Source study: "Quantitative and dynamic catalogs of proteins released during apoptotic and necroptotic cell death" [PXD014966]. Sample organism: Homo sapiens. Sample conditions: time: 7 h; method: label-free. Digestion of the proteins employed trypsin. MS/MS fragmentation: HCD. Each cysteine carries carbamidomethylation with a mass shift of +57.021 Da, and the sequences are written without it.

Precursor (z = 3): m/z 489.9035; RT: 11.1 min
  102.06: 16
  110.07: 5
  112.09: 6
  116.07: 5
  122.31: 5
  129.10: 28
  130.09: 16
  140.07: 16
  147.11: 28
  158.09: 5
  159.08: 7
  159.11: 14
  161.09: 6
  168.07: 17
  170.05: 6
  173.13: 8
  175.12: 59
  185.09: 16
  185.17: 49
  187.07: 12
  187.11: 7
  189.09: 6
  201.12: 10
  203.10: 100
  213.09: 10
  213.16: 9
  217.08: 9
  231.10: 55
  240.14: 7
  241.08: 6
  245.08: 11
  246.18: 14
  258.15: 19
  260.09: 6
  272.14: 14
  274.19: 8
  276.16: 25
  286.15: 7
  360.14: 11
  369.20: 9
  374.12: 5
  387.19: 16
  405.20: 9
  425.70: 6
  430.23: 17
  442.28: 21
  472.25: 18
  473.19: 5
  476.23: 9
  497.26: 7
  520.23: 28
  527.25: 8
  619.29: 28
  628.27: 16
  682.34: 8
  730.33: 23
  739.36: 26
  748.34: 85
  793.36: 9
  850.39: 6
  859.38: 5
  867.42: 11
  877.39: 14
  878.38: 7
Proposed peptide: VISDGEQGGQQGHR (0.99)
Formula: C58H94N22O23
Monoisotopic mass: 1466.6862 Da
Precursor error: +1.7 ppm
Taxon: Homo sapiens
Precursor neutral mass: 1466.689 Da
Stretches of unproven order: V1-I2, S3-D4, G5-E6, G9-Q10, G12-H13
Marked peaks: 102.06 imm. E, 110.07 imm. H, 112.09 imm. R-NH3, 158.09 y1-NH3, 175.12 y1, 185.17 a2, 213.16 b2, 260.09 int SDG, 369.20 y3, 425.70 y8-NH3^2+, 497.26 y4, 527.25 y10^2+, 628.27 y12^2+, 682.34 y6, 739.36 y7, 850.39 y8-NH3, 867.42 y8
Apparently also in the isolation window: TEEVDEEK, charge 2, m/z 489.72; its peaks: 147.11 y1, 231.10 b2, 276.16 y2, 360.14 b3, 405.20 y3, 520.23 y4, 619.29 y5, 748.34 y6, 877.39 y7